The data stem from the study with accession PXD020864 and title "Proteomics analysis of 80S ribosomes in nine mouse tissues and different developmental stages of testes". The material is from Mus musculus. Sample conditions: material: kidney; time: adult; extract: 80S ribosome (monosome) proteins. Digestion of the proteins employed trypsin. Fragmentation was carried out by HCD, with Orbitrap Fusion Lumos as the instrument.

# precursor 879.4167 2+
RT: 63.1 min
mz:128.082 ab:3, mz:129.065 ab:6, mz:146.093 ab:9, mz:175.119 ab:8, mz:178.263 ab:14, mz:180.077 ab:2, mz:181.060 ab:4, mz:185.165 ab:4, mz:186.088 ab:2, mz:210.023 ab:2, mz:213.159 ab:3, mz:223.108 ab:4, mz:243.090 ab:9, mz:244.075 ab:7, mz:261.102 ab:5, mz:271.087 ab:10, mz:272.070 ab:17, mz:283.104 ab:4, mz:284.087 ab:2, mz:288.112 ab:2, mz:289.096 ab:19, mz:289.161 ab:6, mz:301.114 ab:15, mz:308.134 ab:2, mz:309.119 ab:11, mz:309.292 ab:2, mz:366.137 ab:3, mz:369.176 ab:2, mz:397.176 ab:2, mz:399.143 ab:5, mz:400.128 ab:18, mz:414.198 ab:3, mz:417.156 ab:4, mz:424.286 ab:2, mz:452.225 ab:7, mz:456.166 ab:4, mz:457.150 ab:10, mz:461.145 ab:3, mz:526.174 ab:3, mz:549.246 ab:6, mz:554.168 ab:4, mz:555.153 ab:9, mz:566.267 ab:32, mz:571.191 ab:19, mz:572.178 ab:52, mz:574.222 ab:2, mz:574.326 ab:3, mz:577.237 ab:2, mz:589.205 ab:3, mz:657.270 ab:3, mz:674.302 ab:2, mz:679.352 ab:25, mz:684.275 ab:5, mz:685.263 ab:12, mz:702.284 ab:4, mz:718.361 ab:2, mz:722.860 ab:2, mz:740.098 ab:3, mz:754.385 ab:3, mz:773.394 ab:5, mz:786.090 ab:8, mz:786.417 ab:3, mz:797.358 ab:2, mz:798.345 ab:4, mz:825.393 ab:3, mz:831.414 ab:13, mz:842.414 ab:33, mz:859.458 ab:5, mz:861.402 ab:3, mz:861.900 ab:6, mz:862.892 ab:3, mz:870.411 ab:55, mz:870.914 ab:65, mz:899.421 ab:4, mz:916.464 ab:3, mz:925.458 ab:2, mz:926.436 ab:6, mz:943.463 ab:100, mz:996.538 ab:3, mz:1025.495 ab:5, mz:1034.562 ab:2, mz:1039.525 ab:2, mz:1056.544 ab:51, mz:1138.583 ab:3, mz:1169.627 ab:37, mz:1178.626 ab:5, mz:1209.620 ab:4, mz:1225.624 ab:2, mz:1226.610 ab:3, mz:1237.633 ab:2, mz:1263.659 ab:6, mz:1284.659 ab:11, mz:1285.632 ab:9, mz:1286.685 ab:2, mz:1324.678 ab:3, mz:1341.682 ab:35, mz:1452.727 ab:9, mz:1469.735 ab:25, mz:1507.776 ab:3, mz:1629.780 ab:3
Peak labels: [(175.119, "y1"), (289.161, "y2"), (452.225, "y3"), (566.267, "y4"), (679.352, "y5"), (842.414, "y6"), (943.463, "y7"), (1056.544, "y8"), (1169.627, "y9"), (1284.659, "y10"), (1341.682, "y11"), (1469.735, "y12"), (1629.780, "y13"), (289.096, "b2"), (417.156, "b3"), (589.205, "b5"), (702.284, "b6"), (549.246, "y4-NH3"), (825.393, "y6-NH3"), (925.458, "y7-H2O"), (926.436, "y7-NH3"), (1039.525, "y8-NH3"), (1452.727, "y12-NH3"), (271.087, "b2-H2O"), (272.070, "b2-NH3"), (399.143, "b3-H2O"), (400.128, "b3-NH3"), (456.166, "b4-H2O"), (457.150, "b4-NH3"), (571.191, "b5-H2O"), (572.178, "b5-NH3"), (684.275, "b6-H2O"), (685.263, "b6-NH3"), (797.358, "b7-H2O"), (798.345, "b7-NH3"), (261.102, "a2"), (870.411, "precursor-H2O^2"), (870.914, "precursor-NH3^2"), (186.088, "internal-QG"), (301.114, "internal-QGD"), (414.198, "internal-QGDL"), (461.145, "internal-C[Carbamidomethyl]QGD")]
Best hit: QC[Carbamidomethyl]QGDLITYINYNR
Assignment confidence: secure, 99%
Modified residues: carbamidomethylation on C2 | Formula: C75H116N22O25S | Calculated mass: 1756.8203 Da | Mass error: -0.8 ppm | Explained intensity: 75% | Source protein: Plasmalemma vesicle-associated protein (Plvap, Q91VC4) | Residues: 117-130 | Organism: Mus musculus | Order not fixed by the main ion series: none